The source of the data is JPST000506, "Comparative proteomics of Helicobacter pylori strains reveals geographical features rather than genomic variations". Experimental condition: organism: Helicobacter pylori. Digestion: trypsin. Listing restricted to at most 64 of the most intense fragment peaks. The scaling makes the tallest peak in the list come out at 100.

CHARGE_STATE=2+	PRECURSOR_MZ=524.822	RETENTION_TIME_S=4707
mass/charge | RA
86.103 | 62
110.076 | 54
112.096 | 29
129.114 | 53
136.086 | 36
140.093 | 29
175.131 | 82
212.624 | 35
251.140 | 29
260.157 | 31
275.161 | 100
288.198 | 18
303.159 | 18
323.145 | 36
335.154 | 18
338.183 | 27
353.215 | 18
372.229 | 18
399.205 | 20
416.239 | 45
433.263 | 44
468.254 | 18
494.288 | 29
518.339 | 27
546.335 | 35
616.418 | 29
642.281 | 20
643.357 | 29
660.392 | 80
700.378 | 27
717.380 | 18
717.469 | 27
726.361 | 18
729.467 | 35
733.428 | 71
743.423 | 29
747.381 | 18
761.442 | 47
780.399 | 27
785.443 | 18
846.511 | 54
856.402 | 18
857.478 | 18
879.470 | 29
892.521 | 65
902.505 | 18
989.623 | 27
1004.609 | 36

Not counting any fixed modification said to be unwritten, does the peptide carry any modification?
No reportable modification.

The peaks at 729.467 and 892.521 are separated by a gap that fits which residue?
The step is 163.054; tyrosine (Y) has residue mass 163.063 and matches it.

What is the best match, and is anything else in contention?
RYLINTLR
Estimated confidence: very high
Lower-ranked matches: none close

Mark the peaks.
a1 at 129.114; y2 at 288.198; y3-NH3 at 372.229; b3-NH3 at 416.239; b3 at 433.263; b4 at 546.335; b5-NH3 at 643.357; b5 at 660.392; y6 at 729.467; b6-H2O at 743.423; b6 at 761.442; b7-NH3 at 857.478; y7 at 892.521

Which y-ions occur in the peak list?
y2, y6 and y7.